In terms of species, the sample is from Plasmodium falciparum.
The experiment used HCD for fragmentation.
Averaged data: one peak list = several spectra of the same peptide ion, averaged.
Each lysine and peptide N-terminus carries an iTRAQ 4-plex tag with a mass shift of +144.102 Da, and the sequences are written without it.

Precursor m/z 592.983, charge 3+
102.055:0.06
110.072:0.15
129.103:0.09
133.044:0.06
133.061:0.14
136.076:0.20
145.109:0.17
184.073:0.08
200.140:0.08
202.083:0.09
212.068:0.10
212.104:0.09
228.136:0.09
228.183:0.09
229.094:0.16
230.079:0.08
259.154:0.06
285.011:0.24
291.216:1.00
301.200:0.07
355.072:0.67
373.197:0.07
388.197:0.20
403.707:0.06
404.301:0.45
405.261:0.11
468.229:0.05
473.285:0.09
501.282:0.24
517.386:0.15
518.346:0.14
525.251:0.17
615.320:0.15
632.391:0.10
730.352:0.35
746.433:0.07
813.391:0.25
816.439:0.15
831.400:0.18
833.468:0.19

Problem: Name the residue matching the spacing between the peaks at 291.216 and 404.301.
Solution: The difference is 113.085, which corresponds to leucine or isoleucine (L/I), residue mass 113.084.

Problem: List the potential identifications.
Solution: ENINDTISNNNIK - near certain

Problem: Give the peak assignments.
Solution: 102.055 = immonium E; 145.109 = whole tag; 184.073 = int. SN-18; 200.140 = int. NI-28; 202.083 = int. SN; 228.136 = int. NI; 229.094 = int. NN; 230.079 = int. ND; 291.216 = y_1; 388.197 = b_2; 404.301 = y_2; 473.285 = a_3; 501.282 = b_3; 518.346 = y_3; 615.320 = b_4; 632.391 = y_4; 730.352 = b_5; 746.433 = y_5; 813.391 = b_6-18; 816.439 = y_6-17; 831.400 = b_6; 833.468 = y_6